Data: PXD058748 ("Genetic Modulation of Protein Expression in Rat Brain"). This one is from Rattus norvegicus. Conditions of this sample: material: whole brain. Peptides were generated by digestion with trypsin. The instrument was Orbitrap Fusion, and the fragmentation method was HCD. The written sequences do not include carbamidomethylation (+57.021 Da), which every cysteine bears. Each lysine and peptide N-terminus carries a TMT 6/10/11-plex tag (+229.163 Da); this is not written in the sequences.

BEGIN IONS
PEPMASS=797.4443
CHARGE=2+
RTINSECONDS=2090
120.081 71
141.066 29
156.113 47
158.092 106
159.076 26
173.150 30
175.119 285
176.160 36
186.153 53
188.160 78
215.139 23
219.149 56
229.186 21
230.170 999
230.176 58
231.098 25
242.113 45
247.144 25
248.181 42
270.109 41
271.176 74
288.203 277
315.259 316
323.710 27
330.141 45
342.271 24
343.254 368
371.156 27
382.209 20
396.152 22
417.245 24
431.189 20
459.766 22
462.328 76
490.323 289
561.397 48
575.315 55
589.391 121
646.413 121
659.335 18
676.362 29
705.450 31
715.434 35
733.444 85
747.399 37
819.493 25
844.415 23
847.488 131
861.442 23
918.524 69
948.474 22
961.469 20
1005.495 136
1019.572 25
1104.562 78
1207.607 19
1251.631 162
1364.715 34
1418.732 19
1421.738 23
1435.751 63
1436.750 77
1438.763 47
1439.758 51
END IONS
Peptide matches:
1. IFVGSNATGTELR 0.99
PTMs: only the fixed ones
Elemental formula: C67[13C]4H117N18[15N]O22
Monoisotopic mass: 1592.8725 Da
Precursor mass error: +1.0 ppm
Matched intensity: 82%
Bond coverage: 11 of 12
From protein: Synaptotagmin-2 (Syt2, P29101)
Location: 377-389
Organism: Rattus norvegicus
Measured neutral mass: 1592.874 Da
Stretches of unproven order: G9-T10
Marked peaks:
120.081,imm F
141.066,internal-TG-H2O
158.092,y(1)-NH3
159.076,internal-TG
175.119,y(1)
219.149,internal-FV-CO
230.170,whole tag
231.098,internal-TE
247.144,internal-FV
271.176,y(2)-NH3
288.203,y(2)
315.259,a(1)
330.141,internal-GSNA
343.254,b(1)
417.245,y(3)
462.328,a(2)
490.323,b(2)
561.397,a(3)
575.315,y(5)
589.391,b(3)
646.413,b(4)
659.335,y(6)-NH3
676.362,y(6)
705.450,a(5)
715.434,b(5)-H2O
733.444,b(5)
747.399,y(7)
819.493,a(6)
844.415,y(8)-NH3
847.488,b(6)
861.442,y(8)
918.524,b(7)
948.474,y(9)
1005.495,y(10)
1019.572,b(8)
1104.562,y(11)
1251.631,y(12)